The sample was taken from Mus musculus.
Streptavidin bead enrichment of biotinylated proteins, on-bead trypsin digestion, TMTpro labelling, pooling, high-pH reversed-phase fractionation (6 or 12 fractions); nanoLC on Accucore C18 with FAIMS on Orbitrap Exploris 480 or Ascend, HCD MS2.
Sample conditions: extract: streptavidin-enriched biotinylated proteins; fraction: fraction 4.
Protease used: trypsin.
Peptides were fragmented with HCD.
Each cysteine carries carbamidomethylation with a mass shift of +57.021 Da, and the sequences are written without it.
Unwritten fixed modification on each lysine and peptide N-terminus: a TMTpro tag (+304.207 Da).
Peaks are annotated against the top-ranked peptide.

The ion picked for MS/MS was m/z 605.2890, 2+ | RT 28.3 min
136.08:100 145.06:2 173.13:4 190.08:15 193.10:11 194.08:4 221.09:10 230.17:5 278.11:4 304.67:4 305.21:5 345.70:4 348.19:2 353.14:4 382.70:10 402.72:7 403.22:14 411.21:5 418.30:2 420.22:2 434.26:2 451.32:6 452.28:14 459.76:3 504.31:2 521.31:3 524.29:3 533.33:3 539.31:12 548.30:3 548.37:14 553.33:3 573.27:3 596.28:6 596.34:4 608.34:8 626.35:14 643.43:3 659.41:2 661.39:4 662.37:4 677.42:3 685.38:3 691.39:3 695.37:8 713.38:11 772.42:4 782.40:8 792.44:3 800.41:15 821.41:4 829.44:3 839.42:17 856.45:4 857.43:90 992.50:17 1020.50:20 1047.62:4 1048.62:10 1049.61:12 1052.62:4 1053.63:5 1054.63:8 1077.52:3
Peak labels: 190.08 is y3 | 353.14 is y4 | 452.28 is b1 | 539.31 is b2 | 626.35 is b3 | 713.38 is b4 | 800.41 is b5 | 857.43 is b6 | 1020.50 is b7 | 1077.52 is b8 | 521.31 is b2-18 | 608.34 is b3-18 | 695.37 is b4-18 | 782.40 is b5-18 | 839.42 is b6-18 | 685.38 is a4 | 772.42 is a5 | 829.44 is a6 | 992.50 is a7 | 596.28 is precursor-18^2 | 145.06 is internal SG | 193.10 is internal GY-28 | 221.09 is internal GY | 278.11 is internal GYG | 136.08 is Imm-Y | 305.21 is cleaved tag
Rank 1: FSSSSGYGGG - high
Elemental formula: C46[13C]7H77N11[15N]2O19; Share of listed intensity explained: 69%; Backbone bonds with an ion: 8 of 9; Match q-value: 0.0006; Protein match: Keratin, type I cytoskeletal 9 (KRT9, P35527); Protein positions: 47-56; Organism: Homo sapiens; Observed mass: 1208.563 Da; Residues whose order the peaks leave open: none